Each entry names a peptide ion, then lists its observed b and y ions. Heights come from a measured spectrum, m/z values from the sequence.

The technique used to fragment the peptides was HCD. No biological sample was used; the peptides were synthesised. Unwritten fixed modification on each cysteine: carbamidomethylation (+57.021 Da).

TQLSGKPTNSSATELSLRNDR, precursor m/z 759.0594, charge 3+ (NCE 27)
m=175.119 i=10 y(1)
m=230.114 i=35 b(2)
m=343.198 i=12 b(3)
m=430.230 i=5 b(4)
m=437.249 i=3 y(7)^2
m=487.251 i=2 b(5)
m=615.346 i=5 b(6)
m=674.844 i=2 y(12)^2
m=731.866 i=1 y(13)^2
m=782.390 i=3 y(14)^2
m=830.916 i=100 y(15)^2
m=894.964 i=6 y(16)^2
m=923.474 i=22 y(17)^2
m=966.990 i=42 y(18)^2
m=1014.521 i=2 b(10)
m=1023.532 i=34 y(19)^2
m=1051.030 i=8 b(20)^2

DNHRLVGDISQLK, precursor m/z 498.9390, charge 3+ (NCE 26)
m=147.113 i=38 y(1)
m=230.077 i=11 b(2)
m=260.197 i=13 y(2)
m=262.122 i=18 b(4)^2
m=318.664 i=51 b(5)^2
m=367.136 i=11 b(3)
m=368.198 i=73 b(6)^2
m=388.255 i=4 y(3)
m=396.709 i=16 b(7)^2
m=430.248 i=4 y(8)^2
m=454.223 i=56 b(8)^2
m=475.287 i=31 y(4)
m=510.765 i=20 b(9)^2
m=523.237 i=11 b(4)
m=554.281 i=16 b(10)^2
m=564.840 i=42 y(10)^2
m=588.372 i=27 y(5)
m=618.310 i=36 b(11)^2
m=633.370 i=89 y(11)^2
m=636.321 i=18 b(5)
m=674.852 i=13 b(12)^2
m=703.398 i=16 y(6)
m=735.390 i=11 b(6)
m=760.420 i=100 y(7)
m=792.411 i=4 b(7)
m=859.488 i=11 y(8)
m=907.438 i=11 b(8)
m=1107.554 i=7 b(10)
m=1235.613 i=7 b(11)

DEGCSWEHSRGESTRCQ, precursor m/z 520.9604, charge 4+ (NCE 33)
m=147.076 i=22 y(1)
m=245.077 i=41 b(2)
m=302.098 i=2 b(3)
m=307.107 i=2 y(2)
m=406.520 i=7 y(10)^3
m=449.534 i=2 y(11)^3
m=497.230 i=6 y(8)^2
m=511.560 i=16 y(12)^3
m=540.571 i=43 y(13)^3
m=540.746 i=29 y(9)^2
m=564.256 i=2 y(4)
m=592.245 i=2 b(15)^3
m=593.914 i=30 y(14)^3
m=609.276 i=55 y(10)^2
m=612.922 i=100 y(15)^3
m=651.288 i=7 y(5)
m=655.936 i=2 y(16)^3
m=673.797 i=52 y(11)^2
m=766.837 i=35 y(12)^2
m=810.353 i=63 y(13)^2
m=837.352 i=4 y(7)

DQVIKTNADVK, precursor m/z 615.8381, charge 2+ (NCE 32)
m=147.113 i=29 y(1)
m=244.093 i=100 b(2)
m=246.181 i=64 y(2)
m=343.161 i=54 b(3)
m=361.208 i=3 y(3)
m=388.219 i=3 y(7)^2
m=432.245 i=3 y(4)
m=444.761 i=3 y(8)^2
m=456.245 i=8 b(4)
m=493.251 i=1 b(9)^2
m=494.295 i=10 y(9)^2
m=546.288 i=6 y(5)
m=558.325 i=10 y(10)^2
m=584.340 i=1 b(5)
m=647.336 i=26 y(6)
m=685.388 i=5 b(6)
m=775.431 i=40 y(7)
m=799.431 i=2 b(7)
m=870.468 i=5 b(8)
m=888.515 i=43 y(8)
m=985.495 i=26 b(9)
m=987.583 i=18 y(9)
m=1084.563 i=3 b(10)

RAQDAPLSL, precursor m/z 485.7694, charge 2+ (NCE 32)
m=132.102 i=28 y(1)
m=219.134 i=44 y(2)
m=236.119 i=2 b(4)^2
m=271.638 i=9 b(5)^2
m=320.164 i=6 b(6)^2
m=356.204 i=2 b(3)
m=420.222 i=2 b(8)^2
m=429.271 i=4 y(4)
m=471.231 i=52 b(4)
m=542.268 i=100 b(5)
m=639.321 i=4 b(6)
m=752.405 i=55 b(7)
m=839.437 i=16 b(8)

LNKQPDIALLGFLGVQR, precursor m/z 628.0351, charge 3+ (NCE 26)
m=175.119 i=3 y(1)
m=228.134 i=3 b(2)
m=303.178 i=4 y(2)
m=356.229 i=1 b(3)
m=360.214 i=3 y(6)^2
m=402.246 i=7 y(3)
m=405.229 i=3 b(7)^2
m=440.748 i=10 b(8)^2
m=445.266 i=5 y(8)^2
m=459.267 i=57 y(4)
m=484.288 i=6 b(4)
m=497.290 i=22 b(9)^2
m=553.832 i=7 b(10)^2
m=572.352 i=24 y(5)
m=582.343 i=7 b(11)^2
m=655.877 i=6 b(12)^2
m=696.367 i=4 b(6)
m=719.420 i=20 y(6)
m=776.441 i=100 y(7)
m=809.452 i=4 b(7)
m=880.489 i=18 b(8)
m=885.007 i=2 y(16)^2
m=889.525 i=25 y(8)
m=993.573 i=23 b(9)
m=1002.609 i=5 y(9)
m=1073.647 i=2 y(10)
m=1163.678 i=3 b(11)
m=1310.747 i=3 b(12)

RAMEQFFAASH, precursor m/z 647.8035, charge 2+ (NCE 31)
m=156.077 i=100 y(1)
m=243.109 i=52 y(2)
m=314.146 i=17 y(3)
m=359.186 i=1 b(3)
m=382.181 i=5 b(6)^2
m=385.183 i=11 y(4)
m=455.716 i=8 b(7)^2
m=488.229 i=5 b(4)
m=491.234 i=8 b(8)^2
m=526.753 i=1 b(9)^2
m=532.251 i=5 y(5)
m=616.287 i=9 b(5)
m=679.320 i=2 y(6)
m=763.356 i=14 b(6)
m=910.424 i=11 b(7)
m=981.461 i=16 b(8)
m=1052.498 i=27 b(9)
m=1139.530 i=35 b(10)

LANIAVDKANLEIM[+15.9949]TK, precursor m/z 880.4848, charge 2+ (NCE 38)
m=147.113 i=9 y(1)
m=185.128 i=40 b(2)
m=248.160 i=15 y(2)
m=299.171 i=100 b(3)
m=395.196 i=17 y(3)
m=412.255 i=9 b(4)
m=483.293 i=7 b(5)
m=508.280 i=9 y(4)
m=532.294 i=1 y(9)^2
m=582.361 i=2 b(6)
m=637.323 i=5 y(5)
m=697.388 i=1 b(7)
m=750.407 i=4 y(6)
m=825.483 i=1 b(8)
m=864.450 i=4 y(7)
m=896.520 i=2 b(9)
m=935.487 i=6 y(8)
m=1010.563 i=3 b(10)
m=1063.582 i=3 y(9)
m=1178.609 i=5 y(10)
m=1252.690 i=2 b(12)
m=1277.677 i=2 y(11)
m=1348.714 i=3 y(12)

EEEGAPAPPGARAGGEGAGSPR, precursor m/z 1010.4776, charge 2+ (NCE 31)
m=175.119 i=9 y(1)
m=259.092 i=6 b(2)
m=272.172 i=10 y(2)
m=516.194 i=5 b(5)
m=544.284 i=30 y(6)
m=668.839 i=32 y(15)^2
m=684.284 i=9 b(7)
m=704.358 i=5 y(16)^2
m=752.884 i=24 y(17)^2
m=816.914 i=100 y(19)^2
m=858.406 i=8 y(10)
m=881.435 i=63 y(20)^2
m=945.956 i=43 y(21)^2
m=1476.671 i=21 b(16)
m=1604.730 i=5 b(18)
m=1748.783 i=5 b(20)

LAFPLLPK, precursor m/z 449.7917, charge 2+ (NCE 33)
m=147.113 i=23 y(1)
m=185.128 i=49 b(2)
m=244.166 i=100 y(2)
m=284.197 i=32 y(5)^2
m=332.197 i=6 b(3)
m=357.250 i=23 y(3)
m=357.731 i=9 y(6)^2
m=429.250 i=13 b(4)
m=470.334 i=11 y(4)
m=542.334 i=12 b(5)
m=567.386 i=73 y(5)
m=714.455 i=43 y(6)
m=785.492 i=21 y(7)